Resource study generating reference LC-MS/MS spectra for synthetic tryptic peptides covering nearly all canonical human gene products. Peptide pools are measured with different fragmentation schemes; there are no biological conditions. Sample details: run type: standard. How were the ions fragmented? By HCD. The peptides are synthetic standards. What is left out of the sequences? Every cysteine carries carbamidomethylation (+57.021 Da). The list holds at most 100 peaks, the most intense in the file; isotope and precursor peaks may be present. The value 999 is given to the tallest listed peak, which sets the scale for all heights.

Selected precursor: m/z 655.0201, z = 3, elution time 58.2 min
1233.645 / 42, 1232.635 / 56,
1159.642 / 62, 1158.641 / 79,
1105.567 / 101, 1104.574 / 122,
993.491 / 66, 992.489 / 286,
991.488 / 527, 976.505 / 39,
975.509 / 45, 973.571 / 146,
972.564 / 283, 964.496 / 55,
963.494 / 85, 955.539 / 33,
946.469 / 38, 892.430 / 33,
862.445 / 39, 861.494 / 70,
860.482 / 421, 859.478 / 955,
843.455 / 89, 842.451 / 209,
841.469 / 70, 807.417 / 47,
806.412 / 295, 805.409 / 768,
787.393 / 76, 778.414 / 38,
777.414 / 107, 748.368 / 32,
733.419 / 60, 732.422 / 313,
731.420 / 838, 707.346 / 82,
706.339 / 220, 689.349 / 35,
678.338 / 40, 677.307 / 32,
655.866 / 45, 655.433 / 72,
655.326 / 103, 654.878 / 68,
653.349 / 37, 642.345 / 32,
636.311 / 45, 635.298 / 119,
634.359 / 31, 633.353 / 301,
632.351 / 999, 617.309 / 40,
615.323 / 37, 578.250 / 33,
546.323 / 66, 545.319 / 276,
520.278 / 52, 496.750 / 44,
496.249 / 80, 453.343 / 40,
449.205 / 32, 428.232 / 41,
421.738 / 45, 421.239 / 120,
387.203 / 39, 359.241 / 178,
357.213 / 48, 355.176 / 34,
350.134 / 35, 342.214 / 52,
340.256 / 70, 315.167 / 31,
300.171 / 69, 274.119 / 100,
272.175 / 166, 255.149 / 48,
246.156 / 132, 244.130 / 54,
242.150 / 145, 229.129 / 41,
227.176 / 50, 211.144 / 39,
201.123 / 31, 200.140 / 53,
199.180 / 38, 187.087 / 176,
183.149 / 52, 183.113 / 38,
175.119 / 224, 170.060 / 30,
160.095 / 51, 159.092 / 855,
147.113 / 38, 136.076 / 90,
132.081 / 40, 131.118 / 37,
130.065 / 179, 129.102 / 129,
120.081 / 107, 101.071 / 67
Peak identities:
y_1 +R: 175.119
y_2 +A: 246.156
y_3 +L: 359.241
y_4 +W: 545.319
y_5 +S: 632.351
y_6 +V: 731.420
y_7 +Q: 859.478
y_8 +I: 972.564
y_9 +W: 1158.641
b_2 +KD: 244.130
b_3 +L: 357.213
b_4 +Y: 520.278
b_5 +D: 635.298
b_6 +A: 706.339
b_7 +V: 805.409
b_8 +W: 991.488
b_8²⁺: 496.249
b_9 +I: 1104.574
b_10 +Q: 1232.635
y_2-NH3: 229.129
y_3-NH3: 342.214
y_5-NH3: 615.323
y_7-H2O: 841.469
y_7-NH3: 842.451
y_7-H2O²⁺: 421.239
y_8-NH3: 955.539
b_7-H2O: 787.393
a_7: 777.414
a_8: 963.494
IQ internal: 242.150
WI-CO internal: 272.175
SW internal: 274.119
WI internal: 300.171
QVS internal: 315.167
YDA internal: 350.134
SWL internal: 387.203
WIQ internal: 428.232
YDAV internal: 449.205
immonium Q: 101.071
immonium Y: 136.076
immonium W: 159.092
immonium W iso1: 160.095
y_7-H2O²⁺ iso1: 421.738
b_8²⁺ iso1: 496.750
y_4 iso1: 546.323
y_5 iso1: 633.353
y_5 iso2: 634.359
b_6 iso1: 707.346
y_6 iso1: 732.422
y_6 iso2: 733.419
a_7 iso1: 778.414
b_7 iso1: 806.412
b_7 iso2: 807.417
y_7-NH3 iso1: 843.455
y_7 iso1: 860.482
a_8 iso1: 964.496
y_8 iso1: 973.571
b_8 iso1: 992.489
b_8 iso2: 993.491
b_9 iso1: 1105.567
y_9 iso1: 1159.642
b_10 iso1: 1233.645
Top hit: KDLYDAVWIQVSWLAR
How sure: secure, 99%
PTMs: none
Formula: C93H139N23O24
Calculated monoisotopic mass: 1962.0363 Da
Error: +1.1 ppm
Share of listed intensity explained: 84%